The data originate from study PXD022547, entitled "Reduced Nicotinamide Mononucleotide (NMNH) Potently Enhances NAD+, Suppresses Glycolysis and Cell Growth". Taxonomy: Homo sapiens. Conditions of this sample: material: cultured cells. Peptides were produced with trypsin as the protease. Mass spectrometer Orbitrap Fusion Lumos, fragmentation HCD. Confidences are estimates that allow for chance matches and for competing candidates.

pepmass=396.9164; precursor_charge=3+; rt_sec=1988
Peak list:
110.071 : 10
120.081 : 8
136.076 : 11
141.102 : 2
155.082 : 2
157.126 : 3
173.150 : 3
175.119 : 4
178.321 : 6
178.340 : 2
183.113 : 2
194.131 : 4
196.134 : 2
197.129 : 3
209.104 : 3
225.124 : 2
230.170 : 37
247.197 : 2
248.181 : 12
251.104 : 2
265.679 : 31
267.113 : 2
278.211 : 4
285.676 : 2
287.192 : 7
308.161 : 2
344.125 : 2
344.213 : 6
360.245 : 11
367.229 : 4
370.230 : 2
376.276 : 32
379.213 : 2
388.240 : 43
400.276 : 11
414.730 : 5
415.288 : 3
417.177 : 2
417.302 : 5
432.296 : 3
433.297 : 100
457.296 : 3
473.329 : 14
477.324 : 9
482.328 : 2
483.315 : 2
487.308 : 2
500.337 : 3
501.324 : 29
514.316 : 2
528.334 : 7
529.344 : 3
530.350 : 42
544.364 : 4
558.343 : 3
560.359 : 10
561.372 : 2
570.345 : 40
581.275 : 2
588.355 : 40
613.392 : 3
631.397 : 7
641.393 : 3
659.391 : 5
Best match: [+229.1629]-GTISAPGK[+229.1629] (prob. 0.99)
Modified residues: a TMT 6/10/11-plex tag on the N-terminus and a TMT 6/10/11-plex tag on K8; Molecular formula: C47[13C]8H95N11[15N]2O15; Mass error: -0.5 ppm; Bonds covered: 7 of 7; Order not shown by the fragments: none
Ion assignments: 155.08 internal-PG, 230.17 cleaved tag, 265.68 y3(2+), 287.19 b1, 360.25 a2, 370.23 b2-H2O, 376.28 y1, 388.24 b2, 415.29 y2-H2O, 433.30 y2, 473.33 a3, 483.32 b3-H2O, 501.32 b3, 530.35 y3, 560.36 a4, 570.35 b4-H2O, 588.36 b4, 631.40 a5, 659.39 b5